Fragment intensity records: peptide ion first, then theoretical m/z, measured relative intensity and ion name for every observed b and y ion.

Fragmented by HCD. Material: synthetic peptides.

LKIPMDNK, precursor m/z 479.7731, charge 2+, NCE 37
"147.113","12" (y1)
"242.186","50" (b2)
"261.156","41" (y2)
"302.642","5" (y5 2+)
"355.270","36" (b3)
"376.183","30" (y3)
"507.223","16" (y4)
"604.276","100" (y5)
"717.360","23" (y6)
"845.455","1" (y7)

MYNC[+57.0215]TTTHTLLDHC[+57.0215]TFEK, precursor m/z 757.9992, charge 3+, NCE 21
"147.113","4" (y1)
"276.155","2" (y2)
"295.111","33" (b2)
"409.154","8" (b3)
"411.184","8" (y6 2+)
"423.224","2" (y3)
"468.698","2" (y7 2+)
"505.197","1" (b8 2+)
"524.271","1" (y4)
"525.240","2" (y8 2+)
"555.721","3" (b9 2+)
"569.185","4" (b4)
"612.263","3" (b10 2+)
"632.306","2" (y10 2+)
"668.805","1" (b11 2+)
"670.232","2" (b5)
"684.302","4" (y5)
"700.835","4" (y11 2+)
"726.318","5" (b12 2+)
"751.359","7" (y12 2+)
"794.848","3" (b13 2+)
"801.883","14" (y13 2+)
"821.361","7" (y6)
"852.406","24" (y14 2+)
"874.863","1" (b14 2+)
"925.387","1" (b15 2+)
"932.422","33" (y15 2+)
"936.388","5" (y7)
"989.443","100" (y16 2+)
"998.921","1" (b16 2+)
"1049.472","5" (y8)
"1063.442","10" (b17 2+)
"1070.975","26" (y17 2+)
"1110.434","1" (b9)
"1223.518","1" (b10)
"1263.604","1" (y10)
"1336.602","1" (b11)
"1451.629","2" (b12)

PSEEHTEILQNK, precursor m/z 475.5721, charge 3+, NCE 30
"131.081","5" (y2 2+)
"147.113","29" (y1)
"185.092","15" (b2)
"261.156","27" (y2)
"290.622","24" (b5 2+)
"341.146","19" (b6 2+)
"389.214","13" (y3)
"405.667","26" (b7 2+)
"443.177","8" (b4)
"462.209","24" (b8 2+)
"491.769","15" (y8 2+)
"502.298","28" (y4)
"518.751","6" (b9 2+)
"556.291","11" (y9 2+)
"580.236","12" (b5)
"615.382","28" (y5)
"620.812","15" (y10 2+)
"664.328","100" (y11 2+)
"681.284","3" (b6)
"744.425","16" (y6)
"810.326","12" (b7)
"845.473","18" (y7)
"923.411","10" (b8)
"982.532","3" (y8)
"1036.495","5" (b9)

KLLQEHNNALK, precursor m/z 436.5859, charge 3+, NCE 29
"147.113","71" (y1)
"242.186","14" (b2)
"260.197","100" (y2)
"348.693","3" (y6 2+)
"445.277","4" (y4)
"489.262","26" (b8 2+)
"533.786","57" (y9 2+)
"559.320","16" (y5)
"581.322","10" (b10 2+)
"590.328","82" (y10 2+)
"696.379","11" (y6)
"825.421","11" (y7)
"953.480","8" (y8)

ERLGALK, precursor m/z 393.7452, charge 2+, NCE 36
"147.113","72" (y1)
"260.197","10" (y2)
"286.151","20" (b2)
"456.257","36" (b4)
"527.294","100" (b5)
"640.378","14" (b6)

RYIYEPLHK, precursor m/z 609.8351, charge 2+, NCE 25
"147.113","16" (y1)
"284.172","53" (y2)
"320.172","1" (b2)
"363.184","2" (b5 2+)
"397.256","2" (y3)
"411.711","4" (b6 2+)
"433.256","3" (b3)
"468.253","1" (b7 2+)
"494.309","41" (y4)
"536.782","92" (b8 2+)
"596.319","5" (b4)
"623.351","2" (y5)
"725.362","52" (b5)
"786.414","2" (y6)
"822.414","3" (b6)
"899.499","1" (y7)
"935.499","100" (b7)
"1062.562","7" (y8)
"1072.557","22" (b8)

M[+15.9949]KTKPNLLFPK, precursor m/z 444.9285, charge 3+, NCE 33
"147.113","45" (y1)
"244.166","100" (y2)
"276.138","15" (b2)
"301.670","2" (b5 2+)
"358.692","2" (b6 2+)
"377.185","6" (b3)
"391.234","30" (y3)
"414.753","15" (y7 2+)
"415.234","14" (b7 2+)
"471.776","24" (b8 2+)
"478.800","9" (y8 2+)
"504.318","18" (y4)
"529.324","17" (y9 2+)
"545.310","15" (b9 2+)
"593.371","7" (y10 2+)
"602.333","2" (b5)
"617.402","9" (y5)
"731.445","6" (y6)
"828.498","36" (y7)
"956.593","5" (y8)
"1057.641","1" (y9)
"1089.613","2" (b9)

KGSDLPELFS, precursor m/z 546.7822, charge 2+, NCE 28
"106.050","7" (y1)
"253.118","28" (y2)
"299.663","1" (b6 2+)
"364.185","4" (b7 2+)
"366.202","1" (y3)
"388.183","1" (b4)
"420.727","5" (b8 2+)
"494.261","3" (b9 2+)
"495.245","1" (y4)
"501.267","9" (b5)
"592.298","4" (y5)
"598.320","1" (b6)
"727.362","38" (b7)
"840.446","100" (b8)
"987.515","9" (b9)